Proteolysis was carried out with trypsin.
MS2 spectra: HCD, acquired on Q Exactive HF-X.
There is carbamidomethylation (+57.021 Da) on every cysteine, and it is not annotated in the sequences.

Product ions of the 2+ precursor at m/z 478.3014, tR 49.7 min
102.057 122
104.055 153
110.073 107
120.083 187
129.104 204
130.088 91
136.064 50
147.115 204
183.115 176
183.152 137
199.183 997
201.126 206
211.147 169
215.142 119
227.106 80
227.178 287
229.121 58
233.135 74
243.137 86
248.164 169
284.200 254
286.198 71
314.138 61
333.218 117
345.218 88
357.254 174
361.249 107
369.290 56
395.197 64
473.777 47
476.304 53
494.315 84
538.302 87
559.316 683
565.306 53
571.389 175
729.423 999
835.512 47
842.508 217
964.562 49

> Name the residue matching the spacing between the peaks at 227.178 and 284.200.
For a gap of 57.022, the match is glycine (G), with residue mass 57.021.

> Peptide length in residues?
9 amino acid residues.

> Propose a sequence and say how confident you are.
LLGLPESVK, probability 0.99

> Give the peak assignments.
y7 (729.42) | a2 (199.18) | y5 (559.32) | b2 (227.18) | b3 (284.20) | y8 (842.51) | y1-H2O (129.10) | y1 (147.12) | int(LP) (211.15) | int(LP-CO) (183.15) | E immonium (102.06) | y3 (333.22) | y1-NH3 (130.09) | int(PE) (227.11) | int(PES) (314.14)
Further peaks fit a co-eluting peptide: EVLEEDLIHPLK/3 at m/z 478.94, with b2 (229.12) | y3 (357.25) | y4 (494.32) | y7 (835.51) | y8 (964.56)